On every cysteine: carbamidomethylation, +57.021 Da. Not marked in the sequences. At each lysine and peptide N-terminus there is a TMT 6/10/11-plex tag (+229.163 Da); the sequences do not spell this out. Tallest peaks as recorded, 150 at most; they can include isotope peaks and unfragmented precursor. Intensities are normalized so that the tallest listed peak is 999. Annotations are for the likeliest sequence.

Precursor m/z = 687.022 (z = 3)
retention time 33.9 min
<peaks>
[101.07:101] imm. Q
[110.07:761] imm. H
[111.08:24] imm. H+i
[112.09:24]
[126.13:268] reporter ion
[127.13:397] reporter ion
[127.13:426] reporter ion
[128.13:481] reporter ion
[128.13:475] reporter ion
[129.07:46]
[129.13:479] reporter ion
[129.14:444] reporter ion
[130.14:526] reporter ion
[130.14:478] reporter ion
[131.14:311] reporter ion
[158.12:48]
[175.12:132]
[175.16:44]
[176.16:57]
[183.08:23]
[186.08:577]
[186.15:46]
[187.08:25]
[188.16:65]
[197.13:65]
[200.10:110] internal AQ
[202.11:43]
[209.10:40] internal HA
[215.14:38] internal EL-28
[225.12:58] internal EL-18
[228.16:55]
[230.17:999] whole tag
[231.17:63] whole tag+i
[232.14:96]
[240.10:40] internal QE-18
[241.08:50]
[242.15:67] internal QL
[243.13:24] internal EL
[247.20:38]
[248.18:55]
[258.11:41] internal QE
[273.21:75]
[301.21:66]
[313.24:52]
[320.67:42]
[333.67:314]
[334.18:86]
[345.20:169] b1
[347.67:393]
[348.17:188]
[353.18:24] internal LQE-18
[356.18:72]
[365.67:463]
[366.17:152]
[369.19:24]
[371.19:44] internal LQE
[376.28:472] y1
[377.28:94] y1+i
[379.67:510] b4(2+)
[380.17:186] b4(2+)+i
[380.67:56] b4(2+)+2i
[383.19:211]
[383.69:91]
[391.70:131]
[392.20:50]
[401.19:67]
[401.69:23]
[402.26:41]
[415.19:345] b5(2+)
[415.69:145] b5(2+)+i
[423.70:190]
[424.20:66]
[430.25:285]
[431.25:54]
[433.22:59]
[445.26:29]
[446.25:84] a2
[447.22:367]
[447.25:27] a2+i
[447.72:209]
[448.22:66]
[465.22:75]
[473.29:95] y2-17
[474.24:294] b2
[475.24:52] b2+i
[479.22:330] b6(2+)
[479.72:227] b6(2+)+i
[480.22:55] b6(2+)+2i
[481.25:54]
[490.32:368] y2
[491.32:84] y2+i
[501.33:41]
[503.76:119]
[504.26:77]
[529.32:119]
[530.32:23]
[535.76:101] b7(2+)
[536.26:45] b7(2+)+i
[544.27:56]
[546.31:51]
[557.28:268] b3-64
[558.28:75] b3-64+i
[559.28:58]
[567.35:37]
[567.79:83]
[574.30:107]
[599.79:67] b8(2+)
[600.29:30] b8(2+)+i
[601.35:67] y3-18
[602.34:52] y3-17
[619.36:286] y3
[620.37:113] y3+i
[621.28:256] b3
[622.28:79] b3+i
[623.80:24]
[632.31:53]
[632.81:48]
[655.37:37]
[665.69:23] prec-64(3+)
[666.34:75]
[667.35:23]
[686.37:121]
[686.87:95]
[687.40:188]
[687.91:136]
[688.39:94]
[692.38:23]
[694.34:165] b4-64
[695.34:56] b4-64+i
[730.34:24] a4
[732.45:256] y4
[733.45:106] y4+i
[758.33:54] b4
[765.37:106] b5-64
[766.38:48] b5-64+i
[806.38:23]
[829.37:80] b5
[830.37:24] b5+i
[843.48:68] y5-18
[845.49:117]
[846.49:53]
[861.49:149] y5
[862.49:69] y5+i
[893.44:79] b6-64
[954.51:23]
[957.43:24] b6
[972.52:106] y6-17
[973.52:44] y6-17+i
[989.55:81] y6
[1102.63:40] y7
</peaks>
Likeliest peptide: DEM(ox)HAQLQELENK [firm]
Modifications: oxidation on M3; Molecular formula: C81[13C]8H145N21[15N]2O30S; Calculated monoisotopic mass: 2058.0457 Da; Bonds covered: 12 of 12; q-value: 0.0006; Observed mass: 2058.044 Da; Order not shown by the fragments: none

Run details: Sample organism: Mus musculus. Recorded for this sample: strain: C57BL/6 background; material: tibialis anterior muscle; health: mixed: healthy and Duchenne muscular dystrophy models; time: 16 weeks of age; multiplexed genotypes: wild type, mdx, mdx52 (3 mice each); fraction: IEF fraction 38. enzyme=trypsin. Setup: Q Exactive, HCD.